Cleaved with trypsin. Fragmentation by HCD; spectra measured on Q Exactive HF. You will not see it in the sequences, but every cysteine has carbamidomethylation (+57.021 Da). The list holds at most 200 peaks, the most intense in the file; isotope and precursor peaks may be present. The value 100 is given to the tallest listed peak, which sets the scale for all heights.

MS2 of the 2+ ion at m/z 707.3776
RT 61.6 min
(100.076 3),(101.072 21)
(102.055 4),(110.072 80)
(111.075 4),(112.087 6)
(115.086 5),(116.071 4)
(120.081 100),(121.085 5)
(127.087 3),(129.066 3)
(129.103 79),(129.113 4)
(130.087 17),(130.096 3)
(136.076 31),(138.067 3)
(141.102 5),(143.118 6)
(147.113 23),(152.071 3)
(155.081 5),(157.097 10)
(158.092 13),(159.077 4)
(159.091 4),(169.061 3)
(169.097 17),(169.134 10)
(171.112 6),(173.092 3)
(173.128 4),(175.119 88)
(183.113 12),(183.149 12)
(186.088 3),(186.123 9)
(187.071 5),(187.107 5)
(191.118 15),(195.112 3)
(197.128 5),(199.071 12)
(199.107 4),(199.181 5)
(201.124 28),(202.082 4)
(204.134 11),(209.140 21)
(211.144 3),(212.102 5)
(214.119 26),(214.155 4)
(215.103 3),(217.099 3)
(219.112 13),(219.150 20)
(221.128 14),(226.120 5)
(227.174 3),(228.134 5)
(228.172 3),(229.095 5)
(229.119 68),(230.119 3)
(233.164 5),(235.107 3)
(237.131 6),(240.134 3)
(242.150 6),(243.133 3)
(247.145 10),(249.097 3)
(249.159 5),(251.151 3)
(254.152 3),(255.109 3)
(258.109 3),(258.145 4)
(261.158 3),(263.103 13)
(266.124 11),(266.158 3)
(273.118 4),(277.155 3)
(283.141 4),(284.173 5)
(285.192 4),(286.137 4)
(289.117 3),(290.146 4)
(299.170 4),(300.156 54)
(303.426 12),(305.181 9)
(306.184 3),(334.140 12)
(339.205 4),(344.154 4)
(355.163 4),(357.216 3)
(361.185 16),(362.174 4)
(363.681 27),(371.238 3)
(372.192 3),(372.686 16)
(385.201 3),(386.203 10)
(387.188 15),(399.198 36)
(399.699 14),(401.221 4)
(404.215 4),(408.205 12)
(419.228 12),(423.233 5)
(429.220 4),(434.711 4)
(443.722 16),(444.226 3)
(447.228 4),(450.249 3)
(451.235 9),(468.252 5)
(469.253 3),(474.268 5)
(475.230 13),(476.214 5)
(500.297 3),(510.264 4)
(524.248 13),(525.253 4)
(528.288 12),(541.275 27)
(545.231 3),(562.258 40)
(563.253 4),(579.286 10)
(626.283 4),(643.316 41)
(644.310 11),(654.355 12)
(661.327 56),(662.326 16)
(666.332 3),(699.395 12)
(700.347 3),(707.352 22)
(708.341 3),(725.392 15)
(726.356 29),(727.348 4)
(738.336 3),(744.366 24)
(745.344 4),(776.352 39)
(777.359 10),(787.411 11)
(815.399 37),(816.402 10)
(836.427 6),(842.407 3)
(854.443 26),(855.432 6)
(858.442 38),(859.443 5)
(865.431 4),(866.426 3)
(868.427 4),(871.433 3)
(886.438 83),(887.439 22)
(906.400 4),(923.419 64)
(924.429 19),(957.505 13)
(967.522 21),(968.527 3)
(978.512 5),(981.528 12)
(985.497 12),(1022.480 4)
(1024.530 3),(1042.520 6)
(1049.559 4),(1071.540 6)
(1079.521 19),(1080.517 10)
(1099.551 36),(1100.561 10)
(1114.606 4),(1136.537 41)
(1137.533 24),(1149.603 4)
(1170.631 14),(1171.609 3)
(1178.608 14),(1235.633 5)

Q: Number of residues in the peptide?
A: Number of residues: 12.

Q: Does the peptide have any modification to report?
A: Modifications to report: none.

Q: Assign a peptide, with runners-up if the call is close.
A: LDAFIEALHQEK, 99%

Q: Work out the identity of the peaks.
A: {"120.081": "imm. F", "110.072": "imm. H", "129.103": "y1-H2O", "229.119": "b2", "300.156": "b3", "201.124": "a2", "541.275": "y4", "854.443": "y7", "147.113": "y1", "101.072": "imm. Q", "967.522": "y8", "130.087": "y1-NH3", "725.392": "y6", "387.188": "y3-NH3", "524.248": "y4-NH3", "654.355": "y5", "334.140": "DAF internal", "419.228": "a4", "386.203": "y3-H2O", "836.427": "y7-H2O", "121.085": "imm. F+i", "404.215": "y3", "258.145": "y2-H2O", "429.220": "b4-H2O", "111.075": "imm. H+i", "525.253": "y4-NH3+i", "447.228": "b4", "102.055": "imm. E", "968.527": "y8+i", "450.249": "ALHQ internal"}
Probable co-eluting peptide: RGTGGVDTAAVGGVFDVSNADR, 3+, precursor 707.69. Ions: y1 175.119, y2 290.146, y3 361.185, y4 475.230, b6 528.288, y5 562.258, b7 643.316, y6 661.327, b8 744.366, y7 776.352, b9 815.399, b10 886.438, y8 923.419, y10 1079.521, b13 1099.551, y11 1136.537